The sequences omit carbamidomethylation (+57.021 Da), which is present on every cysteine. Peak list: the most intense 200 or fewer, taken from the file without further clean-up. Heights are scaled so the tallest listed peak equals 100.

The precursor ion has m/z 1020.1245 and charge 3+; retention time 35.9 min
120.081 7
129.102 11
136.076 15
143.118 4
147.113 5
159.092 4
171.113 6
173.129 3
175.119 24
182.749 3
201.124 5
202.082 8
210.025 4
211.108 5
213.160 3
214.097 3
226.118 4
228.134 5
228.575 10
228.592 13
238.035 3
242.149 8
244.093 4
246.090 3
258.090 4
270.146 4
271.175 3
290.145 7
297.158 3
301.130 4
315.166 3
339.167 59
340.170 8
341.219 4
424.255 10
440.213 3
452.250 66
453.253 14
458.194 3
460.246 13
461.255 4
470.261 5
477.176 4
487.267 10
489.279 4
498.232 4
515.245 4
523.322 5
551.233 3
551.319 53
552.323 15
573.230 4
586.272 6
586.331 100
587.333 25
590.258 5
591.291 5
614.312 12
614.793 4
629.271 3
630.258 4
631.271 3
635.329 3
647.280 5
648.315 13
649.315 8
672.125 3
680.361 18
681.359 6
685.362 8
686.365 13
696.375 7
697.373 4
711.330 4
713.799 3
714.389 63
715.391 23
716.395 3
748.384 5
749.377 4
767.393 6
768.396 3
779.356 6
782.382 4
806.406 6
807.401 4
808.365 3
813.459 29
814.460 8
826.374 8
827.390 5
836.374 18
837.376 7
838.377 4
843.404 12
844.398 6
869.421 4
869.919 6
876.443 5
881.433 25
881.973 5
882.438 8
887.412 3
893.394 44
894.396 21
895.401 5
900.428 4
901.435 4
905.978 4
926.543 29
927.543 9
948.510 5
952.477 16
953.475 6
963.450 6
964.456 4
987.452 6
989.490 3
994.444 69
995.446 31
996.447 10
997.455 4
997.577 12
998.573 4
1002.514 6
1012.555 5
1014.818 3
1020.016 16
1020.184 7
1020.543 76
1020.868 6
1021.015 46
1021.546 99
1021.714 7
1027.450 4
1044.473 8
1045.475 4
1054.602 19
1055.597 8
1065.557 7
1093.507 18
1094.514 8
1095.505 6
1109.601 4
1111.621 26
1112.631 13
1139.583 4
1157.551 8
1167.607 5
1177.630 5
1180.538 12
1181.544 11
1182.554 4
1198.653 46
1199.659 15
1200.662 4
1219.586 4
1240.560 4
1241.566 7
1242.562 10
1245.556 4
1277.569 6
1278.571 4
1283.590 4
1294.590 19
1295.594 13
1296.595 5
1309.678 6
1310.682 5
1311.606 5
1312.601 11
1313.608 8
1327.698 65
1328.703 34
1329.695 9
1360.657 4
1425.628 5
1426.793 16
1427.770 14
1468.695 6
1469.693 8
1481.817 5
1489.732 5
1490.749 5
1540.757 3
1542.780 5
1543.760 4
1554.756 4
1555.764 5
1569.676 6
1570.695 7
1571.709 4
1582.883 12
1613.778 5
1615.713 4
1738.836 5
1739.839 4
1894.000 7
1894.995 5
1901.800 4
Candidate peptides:
* IGSSNMGPVGSGISGGMGSMNSVTGGMGMGLDR - 99%
Formula: C120H204N38O45S5
Calculated mass: 3057.3446 Da
Precursor error: +2.3 ppm
Intensity explained: 24%
From protein: Myelin expression factor 2 (MYEF2, Q9P2K5)
Precursor neutral mass: 3057.352 Da
Stretches of unproven order: I1-G2, S3-M6, P8-V9, S14-M17, G18-S19, G30-L31
Explained peaks: 175.119: y1; 290.145: y2; 460.246: y4; 591.291: y5; 648.315: y6; 779.356: y7; 836.374: y8; 893.394: y9; 994.444: y10; 1093.507: y11; 1180.538: y12; 1294.590: y13; 1425.628: y14; 1569.676: y16; 1901.800: y20; 171.113: b2; 590.258: b6; 647.280: b7; 843.404: b9; 900.428: b10; 987.452: b11; 1044.473: b12; 1157.551: b13; 1277.569: y13-17; 573.230: b6-17; 629.271: b7-18; 630.258: b7-17; 826.374: b9-17; 1027.450: b12-17; 1283.590: b15-18; 1615.713: b19-18; 143.118: a2; 202.082: int(GSG); 246.090: int(GGM); 315.166: int(GSGI); 649.315: y6 M+1; 837.376: y8 M+1; 838.377: y8 M+2; 894.396: y9 M+1; 895.401: y9 M+2; 901.435: b10 M+1; 995.446: y10 M+1; 996.447: y10 M+2; 997.455: y10 M+3; 1045.475: b12 M+1; 1094.514: y11 M+1; 1181.544: y12 M+1; 1182.554: y12 M+2; 1278.571: y13-17 M+1; 1295.594: y13 M+1; 1296.595: y13 M+2

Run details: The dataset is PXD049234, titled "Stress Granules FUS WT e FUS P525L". Species of origin: Homo sapiens. The study characterises the protein content of stress granules in a neural human cell model carrying wild-type FUS or the ALS-linked FUS P525L mutant. Stress granules induced by arsenite were immunoprecipitated through GFP-tagged G3BP1, with beads-only controls, in triplicate. Conditions of this sample: material: stress granule immunoprecipitate; genotype: FUS wild type; treatment: anti-GFP pull-down (GFP-G3BP1); stress: sodium arsenite 0.5 mM. Protease: trypsin. Instrument used: Orbitrap Exploris 480. Fragmentation used: HCD.